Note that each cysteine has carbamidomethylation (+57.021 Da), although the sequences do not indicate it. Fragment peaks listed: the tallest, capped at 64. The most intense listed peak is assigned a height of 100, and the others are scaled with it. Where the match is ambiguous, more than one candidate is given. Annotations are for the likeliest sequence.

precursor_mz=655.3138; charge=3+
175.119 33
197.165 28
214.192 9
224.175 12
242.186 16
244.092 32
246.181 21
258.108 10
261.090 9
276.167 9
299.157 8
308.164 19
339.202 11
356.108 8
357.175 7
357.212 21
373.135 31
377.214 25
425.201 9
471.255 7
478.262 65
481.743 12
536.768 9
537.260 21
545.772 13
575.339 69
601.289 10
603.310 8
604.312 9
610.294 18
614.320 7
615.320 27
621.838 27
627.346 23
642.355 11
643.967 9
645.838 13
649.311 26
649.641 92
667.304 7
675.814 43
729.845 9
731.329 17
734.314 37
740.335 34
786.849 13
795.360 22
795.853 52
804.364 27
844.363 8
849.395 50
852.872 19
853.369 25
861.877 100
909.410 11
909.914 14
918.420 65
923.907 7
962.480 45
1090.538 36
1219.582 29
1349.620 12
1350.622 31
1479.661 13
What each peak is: y1 (175.119), a2 (214.192), b2-18 (224.175), b2 (242.186), int. DQ (244.092), int. QE (258.108), int. EM (261.090), y2 (276.167), y5-18(2+) (299.157), y5(2+) (308.164), b3-18 (339.202), int. LDQ (357.175), b3 (357.212), int. DQE (373.135), y3 (377.214), y7(2+) (425.201), y4 (478.262), y8(2+) (481.743), y9-18(2+) (536.768), y9-17(2+) (537.260), y9(2+) (545.772), y10-18(2+) (601.289), y10(2+) (610.294), y5 (615.320), precursor-18(3+) (649.311), precursor-17(3+) (649.641), y11-17(2+) (667.304), y11(2+) (675.814), y12-18(2+) (731.329), y12(2+) (740.335), y13-18(2+) (795.360), y13-17(2+) (795.853), y13(2+) (804.364), y7 (849.395), y14-18(2+) (852.872), y14-17(2+) (853.369), y14(2+) (861.877), y15-18(2+) (909.410), y15-17(2+) (909.914), y15(2+) (918.420), y8 (962.480), y9 (1090.538), y10 (1219.582), b11 (1349.620), y11 (1350.622), y12 (1479.661)
Call: KLDQEMEQLN[Ammonia-loss]HHTTTR [likely]
Measured neutral mass: 1962.920 Da

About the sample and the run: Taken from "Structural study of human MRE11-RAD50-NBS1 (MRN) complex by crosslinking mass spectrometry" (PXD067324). Sample organism: Homo sapiens. The sample: material: purified recombinant MRN complex with ATM and DNA; strain: Expi293F (expression host); treatment: BS3 crosslinking with 80 bp dsDNA, ATP and ATM; extract: in-gel trypsin digest. The protein sample was treated with trypsin for digestion. The mass spectrometer used for acquisition was Orbitrap Exploris 480. Charge deconvolution was applied to those fragments whose charge was readable.